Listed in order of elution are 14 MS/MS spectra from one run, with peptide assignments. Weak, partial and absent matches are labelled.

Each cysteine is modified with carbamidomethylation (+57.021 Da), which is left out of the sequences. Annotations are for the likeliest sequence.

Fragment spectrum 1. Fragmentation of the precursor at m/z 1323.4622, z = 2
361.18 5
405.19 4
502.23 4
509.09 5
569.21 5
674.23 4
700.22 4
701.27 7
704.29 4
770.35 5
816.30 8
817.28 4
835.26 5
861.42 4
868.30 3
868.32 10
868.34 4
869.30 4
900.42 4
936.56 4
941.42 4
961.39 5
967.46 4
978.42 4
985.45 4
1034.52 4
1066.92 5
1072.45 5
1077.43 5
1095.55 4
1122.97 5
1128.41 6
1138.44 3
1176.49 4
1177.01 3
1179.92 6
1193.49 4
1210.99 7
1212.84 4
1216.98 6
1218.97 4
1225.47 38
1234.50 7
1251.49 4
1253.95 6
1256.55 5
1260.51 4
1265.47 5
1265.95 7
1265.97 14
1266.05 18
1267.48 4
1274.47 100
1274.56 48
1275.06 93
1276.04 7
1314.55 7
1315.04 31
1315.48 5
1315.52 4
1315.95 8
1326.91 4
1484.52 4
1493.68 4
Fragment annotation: 361.18 = y3, 700.22 = y6, 868.32 = y8, 701.27 = b7, 816.30 = b8, 770.35 = y8-H3PO4, 978.42 = y9-H2O, 569.21 = b6-NH3, 1128.41 = b11-H3PO4, 1274.47 = precursor-H3PO4++
Call: AAEEQGDDQDS(ph)EKS(ph)KPAGS(ph)DGER
Certainty: strong
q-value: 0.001; Protein's organism: Homo sapiens

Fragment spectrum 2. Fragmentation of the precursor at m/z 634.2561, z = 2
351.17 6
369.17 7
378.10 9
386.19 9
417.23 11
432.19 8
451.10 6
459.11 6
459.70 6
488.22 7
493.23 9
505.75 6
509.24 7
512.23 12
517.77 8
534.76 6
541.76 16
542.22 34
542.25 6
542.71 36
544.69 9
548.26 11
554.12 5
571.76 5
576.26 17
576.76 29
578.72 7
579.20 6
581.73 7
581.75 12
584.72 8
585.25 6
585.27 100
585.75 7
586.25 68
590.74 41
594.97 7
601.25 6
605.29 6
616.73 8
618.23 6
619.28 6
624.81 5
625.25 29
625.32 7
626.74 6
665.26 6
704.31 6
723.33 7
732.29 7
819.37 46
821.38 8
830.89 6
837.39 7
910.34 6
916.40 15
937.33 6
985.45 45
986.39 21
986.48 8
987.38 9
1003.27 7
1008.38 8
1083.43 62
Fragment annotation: 417.23 = y3, 548.26 = y4, 819.37 = y7, 986.39 = y8, 1083.43 = y9, 542.22 = y9++, 590.74 = y10++, 704.31 = y6-H2O, 985.45 = y9-H3PO4, 493.23 = y9-H3PO4++, 541.76 = y10-H3PO4++, 581.73 = y10-H2O++, 351.17 = b4-H3PO4, 585.27 = precursor-H3PO4++, 625.25 = precursor-H2O++, 542.71 = y9++ isotope
Call: SPPS(ph)PSSMNQR
Certainty: weak

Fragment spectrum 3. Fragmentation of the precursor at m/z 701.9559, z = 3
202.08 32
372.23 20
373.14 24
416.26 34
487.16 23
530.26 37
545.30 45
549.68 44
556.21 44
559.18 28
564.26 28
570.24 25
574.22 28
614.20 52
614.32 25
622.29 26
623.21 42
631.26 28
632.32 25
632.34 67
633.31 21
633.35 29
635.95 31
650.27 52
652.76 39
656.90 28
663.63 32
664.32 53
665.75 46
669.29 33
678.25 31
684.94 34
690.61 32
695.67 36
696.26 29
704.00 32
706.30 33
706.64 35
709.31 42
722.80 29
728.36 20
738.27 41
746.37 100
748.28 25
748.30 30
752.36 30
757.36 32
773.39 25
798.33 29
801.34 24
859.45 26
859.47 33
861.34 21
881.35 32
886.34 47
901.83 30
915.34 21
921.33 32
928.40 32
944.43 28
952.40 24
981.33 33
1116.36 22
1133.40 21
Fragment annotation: 416.26 = y4, 545.30 = y5, 632.34 = y6, 746.37 = y7, 859.47 = y8, 373.14 = b4, 1116.36 = b10, 623.21 = b11++, 614.32 = y6-H2O, 728.36 = y7-H2O, 487.16 = b5-NH3, 549.68 = b10-H2O++, 574.22 = b11-H3PO4++, 614.20 = b11-H2O++, 921.33 = b17-NH3++, 669.29 = precursor-H3PO4+++
Call: SGNNMDKS(ph)DSELNSEVAAR
Certainty: weak
Runners-up: SGNNMDKSDS(ph)ELNSEVAAR (very weak)
These differ only in where the modification sits.
Protein's organism: Homo sapiens

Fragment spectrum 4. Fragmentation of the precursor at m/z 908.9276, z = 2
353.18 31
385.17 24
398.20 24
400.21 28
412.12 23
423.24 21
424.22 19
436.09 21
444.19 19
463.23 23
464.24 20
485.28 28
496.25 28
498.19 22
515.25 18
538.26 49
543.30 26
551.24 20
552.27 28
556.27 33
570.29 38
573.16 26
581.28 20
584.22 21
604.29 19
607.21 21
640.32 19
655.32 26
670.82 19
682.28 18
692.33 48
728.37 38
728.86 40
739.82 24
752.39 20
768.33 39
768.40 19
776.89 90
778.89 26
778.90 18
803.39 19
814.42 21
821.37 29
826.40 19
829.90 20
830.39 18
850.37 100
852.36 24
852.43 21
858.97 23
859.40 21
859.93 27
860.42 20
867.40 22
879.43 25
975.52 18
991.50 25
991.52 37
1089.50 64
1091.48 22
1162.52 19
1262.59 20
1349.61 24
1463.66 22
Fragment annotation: 498.19 = y4, 682.28 = y6, 850.37 = y8, 1089.50 = y11, 829.90 = y17++, 556.27 = b6, 752.39 = y8-H3PO4, 991.52 = y11-H3PO4, 821.37 = y17-NH3++, 538.26 = b6-H2O, 879.43 = b10-NH3, 859.93 = precursor-H3PO4++, 398.20 = int(PVNS), 570.29 = int(PVNSTA), 607.21 = int(PAPSSS(ph))
Call: SAPVNSTAPAAPAPSSS(ph)PK
Certainty: weak
Runners-up: SAPVNSTAPAAPAPSS(ph)SPK (very weak); SAPVNSTAPAAPAPS(ph)SSPK (very weak)
These differ only in where the modification sits.

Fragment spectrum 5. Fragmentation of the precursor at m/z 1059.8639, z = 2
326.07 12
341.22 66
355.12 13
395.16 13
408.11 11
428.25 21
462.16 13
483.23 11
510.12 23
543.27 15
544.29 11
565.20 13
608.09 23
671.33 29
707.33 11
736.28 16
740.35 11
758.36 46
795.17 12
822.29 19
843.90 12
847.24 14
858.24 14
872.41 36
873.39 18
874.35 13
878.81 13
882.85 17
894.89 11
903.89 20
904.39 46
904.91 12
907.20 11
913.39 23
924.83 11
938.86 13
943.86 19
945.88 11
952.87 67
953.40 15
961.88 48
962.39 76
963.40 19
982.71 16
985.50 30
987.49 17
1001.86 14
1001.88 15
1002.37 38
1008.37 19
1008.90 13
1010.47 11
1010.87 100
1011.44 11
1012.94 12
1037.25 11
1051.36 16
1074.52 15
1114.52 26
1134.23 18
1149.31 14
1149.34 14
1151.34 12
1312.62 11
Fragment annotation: 341.22 = y3, 428.25 = y4, 543.27 = y5, 671.33 = y6, 758.36 = y7, 872.41 = y8, 985.50 = y9, 1114.52 = y10, 326.07 = b3, 608.09 = b5, 1134.23 = b9, 740.35 = y7-H2O, 707.33 = y13-H3PO4++, 510.12 = b5-H3PO4, 907.20 = b8-H3PO4, 1149.34 = b10-H3PO4, 1010.87 = precursor-H3PO4++, 1051.36 = precursor-NH3++
Call: SAS(ph)S(ph)DTS(ph)EELNSQDSPPK
Certainty: very weak
Runners-up: S(ph)ASS(ph)DTS(ph)EELNSQDSPPK (very weak); S(ph)AS(ph)SDTS(ph)EELNSQDSPPK (very weak); S(ph)ASS(ph)DT(ph)SEELNSQDSPPK (very weak)
These differ only in where the modification sits.
Protein's organism: Homo sapiens

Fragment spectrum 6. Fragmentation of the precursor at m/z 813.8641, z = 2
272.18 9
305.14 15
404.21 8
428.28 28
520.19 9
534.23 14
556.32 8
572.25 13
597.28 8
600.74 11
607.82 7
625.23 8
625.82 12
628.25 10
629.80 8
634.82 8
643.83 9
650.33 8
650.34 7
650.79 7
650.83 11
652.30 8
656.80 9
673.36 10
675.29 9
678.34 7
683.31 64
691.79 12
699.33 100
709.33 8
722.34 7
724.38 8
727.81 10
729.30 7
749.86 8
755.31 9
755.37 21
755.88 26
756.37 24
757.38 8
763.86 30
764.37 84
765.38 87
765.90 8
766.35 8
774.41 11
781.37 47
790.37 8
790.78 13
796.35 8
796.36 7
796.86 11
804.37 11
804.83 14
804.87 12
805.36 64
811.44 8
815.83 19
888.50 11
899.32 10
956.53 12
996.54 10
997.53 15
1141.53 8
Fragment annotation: 673.36 = y6, 774.41 = y7, 1141.53 = y10, 683.31 = y12++, 572.25 = b5, 757.38 = y7-NH3, 956.53 = y9-H3PO4, 764.37 = precursor-H3PO4++, 781.37 = precursor-CH4SO++, 804.37 = precursor-H2O++, 804.87 = precursor-NH3++, 805.36 = precursor-NH3++ isotope
Call: LM(ox)HSSS(ph)LTNSSIPR with an M+1 precursor
Certainty: weak
Runners-up: LM(ox)HSS(ph)SLTNSSIPR with an M+1 precursor (very weak)
These differ only in where the modification sits.

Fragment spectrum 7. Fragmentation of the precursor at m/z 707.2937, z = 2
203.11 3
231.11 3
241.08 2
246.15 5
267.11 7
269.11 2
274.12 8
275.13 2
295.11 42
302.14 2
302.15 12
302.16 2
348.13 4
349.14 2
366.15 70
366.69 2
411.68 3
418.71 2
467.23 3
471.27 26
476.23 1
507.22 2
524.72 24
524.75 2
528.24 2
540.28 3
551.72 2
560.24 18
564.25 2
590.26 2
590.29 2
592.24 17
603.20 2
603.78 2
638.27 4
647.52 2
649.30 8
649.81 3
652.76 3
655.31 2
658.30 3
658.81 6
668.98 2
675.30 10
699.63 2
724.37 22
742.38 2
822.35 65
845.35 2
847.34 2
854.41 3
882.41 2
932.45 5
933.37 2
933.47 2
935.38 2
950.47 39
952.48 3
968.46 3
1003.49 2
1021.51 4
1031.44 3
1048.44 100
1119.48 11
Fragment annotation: 246.15 = y2, 471.27 = y5, 638.27 = y6, 822.35 = y8, 411.68 = y8++, 1048.44 = y10, 524.72 = y10++, 1119.48 = y11, 560.24 = y11++, 295.11 = b2, 366.15 = b3, 592.24 = b5, 540.28 = y6-H3PO4, 724.37 = y8-H3PO4, 933.37 = y9-H2O, 950.47 = y10-H3PO4, 1021.51 = y11-H3PO4, 551.72 = y11-NH3++, 302.15 = b3-CH4SO, 348.13 = b3-H2O, 528.24 = b5-CH4SO, 845.35 = b8-H3PO4, 267.11 = a2, 658.30 = precursor-H3PO4++, 675.30 = precursor-CH4SO++
Call: M(ox)FAPEPSS(ph)PGAAR
Certainty: very strong
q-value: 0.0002; Protein's organism: Homo sapiens

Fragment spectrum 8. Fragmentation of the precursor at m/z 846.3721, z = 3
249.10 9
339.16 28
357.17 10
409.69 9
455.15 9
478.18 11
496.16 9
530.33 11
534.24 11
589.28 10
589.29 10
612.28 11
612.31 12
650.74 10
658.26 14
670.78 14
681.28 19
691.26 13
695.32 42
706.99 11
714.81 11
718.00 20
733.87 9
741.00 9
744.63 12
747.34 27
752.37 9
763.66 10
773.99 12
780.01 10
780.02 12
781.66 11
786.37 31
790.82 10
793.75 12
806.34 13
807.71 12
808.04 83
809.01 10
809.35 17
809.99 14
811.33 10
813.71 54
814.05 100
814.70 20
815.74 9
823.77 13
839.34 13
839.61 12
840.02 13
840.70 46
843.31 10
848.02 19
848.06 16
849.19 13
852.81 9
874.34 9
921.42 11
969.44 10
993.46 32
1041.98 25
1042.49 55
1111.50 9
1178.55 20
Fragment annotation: 409.69 = y6++, 589.28 = y9++, 786.37 = y12++, 993.46 = y16++, 1041.98 = y17++, 455.15 = b4, 357.17 = b4-H3PO4, 813.71 = precursor-H3PO4+++, 840.70 = precursor-NH3+++, 814.05 = precursor-H3PO4+++ isotope, 1042.49 = y17++ isotope
Call: LSSS(ph)PPGPYHQEPYVCKPEER
Certainty: very weak
Runners-up: LS(ph)SSPPGPYHQEPYVCKPEER (very weak); LSS(ph)SPPGPYHQEPYVCKPEER (very weak)
These differ only in where the modification sits.

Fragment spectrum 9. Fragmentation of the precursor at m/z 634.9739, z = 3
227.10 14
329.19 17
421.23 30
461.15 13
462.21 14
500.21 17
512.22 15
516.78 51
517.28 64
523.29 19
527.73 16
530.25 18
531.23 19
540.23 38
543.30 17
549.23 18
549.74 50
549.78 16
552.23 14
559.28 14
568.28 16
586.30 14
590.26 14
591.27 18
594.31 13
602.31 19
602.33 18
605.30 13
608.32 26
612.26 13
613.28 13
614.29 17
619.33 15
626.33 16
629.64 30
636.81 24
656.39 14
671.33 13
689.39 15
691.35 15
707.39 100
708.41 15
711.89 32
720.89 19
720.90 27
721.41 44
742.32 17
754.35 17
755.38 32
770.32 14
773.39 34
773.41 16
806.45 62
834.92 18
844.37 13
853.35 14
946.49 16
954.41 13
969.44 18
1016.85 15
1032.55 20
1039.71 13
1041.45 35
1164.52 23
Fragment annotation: 329.19 = y3, 707.39 = y7, 806.45 = y8, 1032.55 = y10, 516.78 = y10++, 720.90 = y14++, 770.32 = b7, 549.23 = b10++, 619.33 = y6-NH3, 711.89 = y14-H2O++, 462.21 = b5-H3PO4, 773.39 = b8-H3PO4, 853.35 = b8-H2O, 540.23 = b10-H2O++, 549.78 = b11-H3PO4++, 742.32 = a7, 602.31 = precursor-H3PO4+++, 517.28 = y10++ isotope, 721.41 = y14++ isotope
Call: GTHS(ph)PPLTPEVAGLHGPR
Certainty: moderate

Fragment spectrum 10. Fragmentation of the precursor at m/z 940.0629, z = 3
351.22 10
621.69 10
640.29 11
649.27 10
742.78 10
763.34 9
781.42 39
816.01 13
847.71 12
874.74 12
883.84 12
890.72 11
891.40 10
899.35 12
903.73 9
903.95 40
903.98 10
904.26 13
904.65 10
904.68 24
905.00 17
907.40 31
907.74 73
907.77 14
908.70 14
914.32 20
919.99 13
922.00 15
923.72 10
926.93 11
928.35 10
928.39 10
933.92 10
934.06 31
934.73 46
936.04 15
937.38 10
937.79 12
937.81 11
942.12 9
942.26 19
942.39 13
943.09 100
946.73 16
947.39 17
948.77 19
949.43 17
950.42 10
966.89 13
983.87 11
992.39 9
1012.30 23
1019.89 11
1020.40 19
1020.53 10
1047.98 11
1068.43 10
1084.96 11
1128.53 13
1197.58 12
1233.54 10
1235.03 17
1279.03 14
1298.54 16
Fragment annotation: 781.42 = y7, 1197.58 = y12, 903.95 = y19++, 1012.30 = b7, 983.87 = b18++, 1279.03 = b24++, 914.32 = b7-H3PO4, 907.40 = precursor-H3PO4+++, 934.06 = precursor-H2O+++, 907.74 = precursor-H3PO4+++ isotope
Call: S(ph)RSRS(ph)PT(ph)PPSSAGLGSNSAPPIPDSR
Certainty: very weak
Runners-up: S(ph)RS(ph)RS(ph)PTPPSSAGLGSNSAPPIPDSR (very weak); SRS(ph)RS(ph)PT(ph)PPSSAGLGSNSAPPIPDSR (very weak)
These differ only in where the modification sits.

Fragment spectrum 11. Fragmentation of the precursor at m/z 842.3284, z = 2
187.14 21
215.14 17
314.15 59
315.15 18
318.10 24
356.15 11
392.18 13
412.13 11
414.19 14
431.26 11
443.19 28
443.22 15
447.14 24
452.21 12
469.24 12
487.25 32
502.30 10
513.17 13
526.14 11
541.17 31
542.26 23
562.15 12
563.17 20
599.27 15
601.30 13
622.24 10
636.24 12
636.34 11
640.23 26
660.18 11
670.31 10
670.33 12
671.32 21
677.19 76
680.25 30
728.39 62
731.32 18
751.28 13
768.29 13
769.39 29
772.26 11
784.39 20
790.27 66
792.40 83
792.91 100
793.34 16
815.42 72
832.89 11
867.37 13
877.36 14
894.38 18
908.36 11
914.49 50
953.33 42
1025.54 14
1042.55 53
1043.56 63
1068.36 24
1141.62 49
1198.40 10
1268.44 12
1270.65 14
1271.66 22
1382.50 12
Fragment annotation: 318.10 = y3, 447.14 = y4, 562.15 = y5, 677.19 = y6, 790.27 = y7, 953.33 = y8, 1068.36 = y9, 1268.44 = y11, 1382.50 = y12, 215.14 = b2, 487.25 = b5, 731.32 = b7, 894.38 = b8, 772.26 = y7-H2O, 469.24 = b5-H2O, 599.27 = b6-NH3, 877.36 = b8-NH3, 187.14 = a2, 392.18 = int(DYL)
Call: TLSNAEDYLDDEDS(-h2o)D
Certainty: weak
Runners-up: TLSNAEDYLDDED(-h2o)SD (very weak); TLSNAEDYLDDEDSD(-h2o) (very weak); TLSNAEDYLDD(-h2o)EDSD (very weak)
These differ only in where the modification sits.
Protein's organism: Homo sapiens

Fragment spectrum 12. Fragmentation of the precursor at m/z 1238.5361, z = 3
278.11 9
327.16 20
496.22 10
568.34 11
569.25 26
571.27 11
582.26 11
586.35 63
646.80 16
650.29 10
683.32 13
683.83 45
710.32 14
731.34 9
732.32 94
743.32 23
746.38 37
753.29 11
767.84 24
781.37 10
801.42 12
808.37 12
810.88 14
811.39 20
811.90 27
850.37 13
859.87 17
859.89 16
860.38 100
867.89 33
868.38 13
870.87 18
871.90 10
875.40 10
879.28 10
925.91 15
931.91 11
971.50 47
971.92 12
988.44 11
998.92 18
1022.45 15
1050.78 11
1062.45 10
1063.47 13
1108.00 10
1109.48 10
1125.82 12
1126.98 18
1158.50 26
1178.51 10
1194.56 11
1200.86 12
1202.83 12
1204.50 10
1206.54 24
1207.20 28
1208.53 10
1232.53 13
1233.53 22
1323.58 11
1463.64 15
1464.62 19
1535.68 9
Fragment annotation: no assignments
Call: not identified

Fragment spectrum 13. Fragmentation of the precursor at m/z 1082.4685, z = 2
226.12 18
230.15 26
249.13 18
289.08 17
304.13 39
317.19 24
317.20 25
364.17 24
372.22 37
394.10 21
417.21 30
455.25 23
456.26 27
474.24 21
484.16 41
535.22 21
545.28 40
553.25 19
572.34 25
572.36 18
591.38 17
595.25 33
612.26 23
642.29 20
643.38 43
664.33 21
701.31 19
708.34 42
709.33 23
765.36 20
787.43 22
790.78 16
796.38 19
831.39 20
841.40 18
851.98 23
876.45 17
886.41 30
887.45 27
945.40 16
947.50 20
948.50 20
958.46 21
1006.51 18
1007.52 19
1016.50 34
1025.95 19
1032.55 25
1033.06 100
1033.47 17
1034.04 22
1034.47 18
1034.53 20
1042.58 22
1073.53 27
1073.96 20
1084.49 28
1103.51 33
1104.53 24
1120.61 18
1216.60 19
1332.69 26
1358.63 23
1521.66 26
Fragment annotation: 317.19 = y3, 572.34 = y6, 643.38 = y7, 887.45 = y9, 1016.50 = y10, 1103.51 = y11, 304.13 = b3, 417.21 = b4, 545.28 = b5, 708.34 = b6, 765.36 = b7, 1358.63 = y14-H3PO4, 1521.66 = y15-H3PO4, 1033.47 = precursor-H3PO4++, 1073.96 = precursor-NH3++
Call: TMALQYGS(ph)ESEEDAALAAAR
Certainty: strong
Runners-up: TMALQYGSES(ph)EEDAALAAAR (very weak)
These differ only in where the modification sits.
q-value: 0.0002; Protein's organism: Homo sapiens

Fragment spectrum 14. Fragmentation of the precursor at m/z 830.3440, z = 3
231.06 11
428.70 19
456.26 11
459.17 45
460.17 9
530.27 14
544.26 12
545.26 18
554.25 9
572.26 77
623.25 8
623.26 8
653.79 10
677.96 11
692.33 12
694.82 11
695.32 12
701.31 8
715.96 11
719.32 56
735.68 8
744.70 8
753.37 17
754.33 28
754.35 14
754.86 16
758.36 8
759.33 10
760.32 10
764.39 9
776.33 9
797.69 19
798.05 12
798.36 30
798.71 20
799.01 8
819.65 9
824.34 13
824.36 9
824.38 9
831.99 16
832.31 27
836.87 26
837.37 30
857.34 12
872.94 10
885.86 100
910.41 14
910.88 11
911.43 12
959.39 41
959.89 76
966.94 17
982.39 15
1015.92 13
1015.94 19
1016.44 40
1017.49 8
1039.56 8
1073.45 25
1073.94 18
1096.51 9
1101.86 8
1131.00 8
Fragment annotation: 530.27 = y9++, 857.34 = y14++, 885.86 = y15++, 959.39 = y16++, 1015.94 = y17++, 1073.45 = y18++, 231.06 = b2, 459.17 = b4, 572.26 = b5, 719.32 = b6, 776.33 = b7, 836.87 = y15-H3PO4++, 910.41 = y16-H3PO4++, 966.94 = y17-H3PO4++, 554.25 = b5-H2O, 701.31 = b6-H2O, 544.26 = a5, 797.69 = precursor-H3PO4+++, 824.34 = precursor-H2O+++, 837.37 = y15-H3PO4++ isotope, 959.89 = y16++ isotope, 1016.44 = y17++ isotope
Call: DDIDLFGS(ph)DNEEEDKEAAQLR
Certainty: strong
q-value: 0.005; Protein's organism: Homo sapiens

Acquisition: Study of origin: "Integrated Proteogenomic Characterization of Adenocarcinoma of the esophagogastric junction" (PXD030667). The biological material was derived from Homo sapiens. Enzyme used for proteolysis: trypsin. Data acquired on autoflex.